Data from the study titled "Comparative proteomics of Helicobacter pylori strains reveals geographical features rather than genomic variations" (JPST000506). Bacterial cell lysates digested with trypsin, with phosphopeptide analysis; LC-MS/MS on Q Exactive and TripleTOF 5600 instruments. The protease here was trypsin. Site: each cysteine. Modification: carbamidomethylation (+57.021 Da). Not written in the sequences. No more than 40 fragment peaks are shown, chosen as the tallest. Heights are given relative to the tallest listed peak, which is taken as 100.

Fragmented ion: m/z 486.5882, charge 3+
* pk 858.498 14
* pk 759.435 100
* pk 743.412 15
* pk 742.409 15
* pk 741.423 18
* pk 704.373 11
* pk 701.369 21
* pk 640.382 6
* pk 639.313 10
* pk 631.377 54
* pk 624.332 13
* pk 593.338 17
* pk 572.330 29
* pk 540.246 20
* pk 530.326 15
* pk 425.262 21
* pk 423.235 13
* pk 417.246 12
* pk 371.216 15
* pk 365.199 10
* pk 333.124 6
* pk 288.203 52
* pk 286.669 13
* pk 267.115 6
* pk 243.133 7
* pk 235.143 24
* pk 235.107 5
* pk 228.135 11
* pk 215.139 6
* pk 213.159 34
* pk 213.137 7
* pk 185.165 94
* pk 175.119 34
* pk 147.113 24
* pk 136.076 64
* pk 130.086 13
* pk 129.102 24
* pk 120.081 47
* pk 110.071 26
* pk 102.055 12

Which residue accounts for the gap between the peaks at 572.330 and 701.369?
Delta = 129.039; match: glutamate (E) (residue mass 129.043).

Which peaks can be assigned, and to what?
- imm. E, 102.055
- imm. H, 110.071
- imm. F, 120.081
- y1, 175.119
- y3++, 213.137
- y4++, 286.669
- y2, 288.203
- y3, 425.262
- y4, 572.330
- y5, 701.369

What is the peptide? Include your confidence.
DKRDELEFHLR (99%)
Probable second peptide in the scan: IVQTLELR/2 at m/z 486.30, with b2 213.159, y3 417.246, y4 530.326, y5 631.377, y6 759.435, y7 858.498